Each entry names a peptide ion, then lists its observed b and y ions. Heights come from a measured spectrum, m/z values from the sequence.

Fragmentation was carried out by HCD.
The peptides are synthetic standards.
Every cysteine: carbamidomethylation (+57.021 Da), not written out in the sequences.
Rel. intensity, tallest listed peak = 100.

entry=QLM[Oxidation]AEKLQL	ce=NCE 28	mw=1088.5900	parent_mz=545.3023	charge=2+
[132.102 79] = y1
[242.150 84] = b2
[260.160 30] = y2
[359.184 9] = b6^2+
[415.726 6] = b7^2+
[424.731 22] = y7^2+
[479.755 32] = b8^2+
[481.273 16] = y8^2+
[630.382 42] = y5
[701.419 73] = y6
[717.360 25] = b6
[830.444 31] = b7
[848.455 100] = y7
[958.503 9] = b8
$$$$

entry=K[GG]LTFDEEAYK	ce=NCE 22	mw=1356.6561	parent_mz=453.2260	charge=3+
[147.113 14] = y1
[229.142 13] = b3^2+
[255.632 2] = y4^2+
[302.676 1] = b4^2+
[310.176 18] = y2
[320.153 4] = y5^2+
[356.229 58] = b2
[360.190 14] = b5^2+
[377.666 16] = y6^2+
[381.213 39] = y3
[424.711 7] = b6^2+
[451.201 45] = y7^2+
[457.277 84] = b3
[489.232 6] = b7^2+
[501.724 24] = y8^2+
[510.256 56] = y4
[604.345 23] = b4
[639.298 58] = y5
[719.372 31] = b5
[754.325 100] = y6
[848.415 14] = b6
[901.394 64] = y7
[977.457 3] = b7
[1002.441 7] = y8
[1048.495 3] = b8
$$$$

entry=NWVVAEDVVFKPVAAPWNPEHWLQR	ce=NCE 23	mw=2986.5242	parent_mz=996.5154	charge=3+
[301.130 78] = b2
[400.198 89] = b3
[499.266 22] = b4
[570.303 11] = b5
[681.839 56] = y10^2+
[717.357 11] = y11^2+
[850.936 22] = y14^2+
[913.441 11] = b8
[914.984 22] = y15^2+
[965.495 44] = y7
[988.518 56] = y16^2+
[1012.510 11] = b9
[1038.052 22] = y17^2+
[1087.587 22] = y18^2+
[1145.100 33] = y19^2+
[1209.621 33] = y20^2+
[1245.140 89] = y21^2+
[1294.674 100] = y22^2+
[1344.208 44] = y23^2+
[1362.670 22] = y10
$$$$

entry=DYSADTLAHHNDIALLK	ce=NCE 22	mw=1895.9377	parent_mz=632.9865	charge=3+
[147.113 1] = y1
[260.197 1] = y2
[279.098 27] = b2
[366.130 8] = b3
[530.799 2] = y9^2+
[557.402 1] = y5
[566.317 4] = y10^2+
[622.859 3] = y11^2+
[673.383 7] = y12^2+
[730.896 17] = y13^2+
[766.415 24] = y14^2+
[809.931 100] = y15^2+
[819.381 1] = b15^2+
$$$$

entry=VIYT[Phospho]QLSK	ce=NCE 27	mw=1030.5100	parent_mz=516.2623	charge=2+
[147.113 10] = y1
[213.160 56] = b2
[234.145 13] = y2
[347.229 6] = y3
[376.223 2] = b3
[410.186 11] = y6^2+
[466.728 14] = y7^2+
[475.287 7] = y4
[656.302 8] = y5
[798.380 2] = b6
[819.365 100] = y6
[885.412 2] = b7
[932.449 23] = y7
$$$$